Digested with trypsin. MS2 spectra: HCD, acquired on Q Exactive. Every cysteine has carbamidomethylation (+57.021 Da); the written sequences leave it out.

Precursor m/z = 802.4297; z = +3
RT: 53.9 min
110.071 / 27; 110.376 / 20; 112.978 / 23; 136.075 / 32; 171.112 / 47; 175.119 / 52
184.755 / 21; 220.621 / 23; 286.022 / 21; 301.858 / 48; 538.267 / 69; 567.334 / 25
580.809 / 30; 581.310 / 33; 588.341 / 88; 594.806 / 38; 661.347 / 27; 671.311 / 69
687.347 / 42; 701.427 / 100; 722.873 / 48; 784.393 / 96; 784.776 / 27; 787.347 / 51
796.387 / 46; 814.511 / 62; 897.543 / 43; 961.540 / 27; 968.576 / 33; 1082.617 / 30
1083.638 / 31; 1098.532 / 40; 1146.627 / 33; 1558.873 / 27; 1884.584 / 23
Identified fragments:
175.119	y_1 +R
588.341	y_5
701.427	y_6 +I
814.511	y_7 +L
961.540	y_8 +M(ox)
1146.627	y_10 +NA
171.112	b_2 +LG
671.311	b_6
784.393	b_7 +I
538.267	b_10²⁺ +PHG
594.806	b_11²⁺ +L
687.347	b_13²⁺ +AN
722.873	b_14²⁺ +A
796.387	b_15²⁺ +M(ox)
897.543	y_8-CH4SO
110.071	imm. H
Possible sequences:
#1 LGSEFHIPHGLANAM(ox)LISNVIR (prob. 99%)
Modified residues: oxidation on M15; Monoisotopic mass: 2404.2685 Da; Precursor mass error: -0.5 ppm; Cleavages seen: 12 of 21; Observed mass: 2404.267 Da; Stretches of unproven order: L1-G2, S3-H6, P8-G10, S18-I21